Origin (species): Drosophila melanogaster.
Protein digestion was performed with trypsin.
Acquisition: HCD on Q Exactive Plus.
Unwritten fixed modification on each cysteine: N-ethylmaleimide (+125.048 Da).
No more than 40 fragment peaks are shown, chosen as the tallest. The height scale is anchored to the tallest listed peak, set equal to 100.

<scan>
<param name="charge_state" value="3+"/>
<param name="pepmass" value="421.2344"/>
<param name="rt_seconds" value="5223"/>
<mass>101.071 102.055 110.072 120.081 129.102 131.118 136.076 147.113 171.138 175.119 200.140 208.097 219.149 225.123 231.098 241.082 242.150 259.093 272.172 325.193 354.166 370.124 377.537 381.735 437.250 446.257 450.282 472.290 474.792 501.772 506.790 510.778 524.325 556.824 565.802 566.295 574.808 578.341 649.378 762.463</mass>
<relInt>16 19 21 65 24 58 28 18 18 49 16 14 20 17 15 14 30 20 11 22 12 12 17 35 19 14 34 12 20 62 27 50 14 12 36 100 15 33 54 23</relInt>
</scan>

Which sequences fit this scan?
LQEELAQFKR (0.99)

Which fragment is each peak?
101.07 immonium Q | 102.06 immonium E | 120.08 immonium F | 175.12 y1+ | 225.12 b2-NH3+ | 231.10 int EE-CO | 241.08 int EE-H2O | 242.15 b2+ | 259.09 int EE | 325.19 y5++ | 354.17 b3-NH3+ | 381.74 y6++ | 437.25 y7-H2O++ | 446.26 y7++ | 450.28 y3+ | 501.77 y8-H2O++ | 510.78 y8++ | 565.80 y9-H2O++ | 566.30 y9-NH3++ | 574.81 y9++ | 578.34 y4+ | 649.38 y5+ | 762.46 y6+

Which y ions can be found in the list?
y1, y3, y4, y5, y6, y7, y8 and y9.

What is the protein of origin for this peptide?
E3 ubiquitin-protein ligase Bre1 (Bre1, Q9VRP9), residues 950 to 959.

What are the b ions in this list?
b2.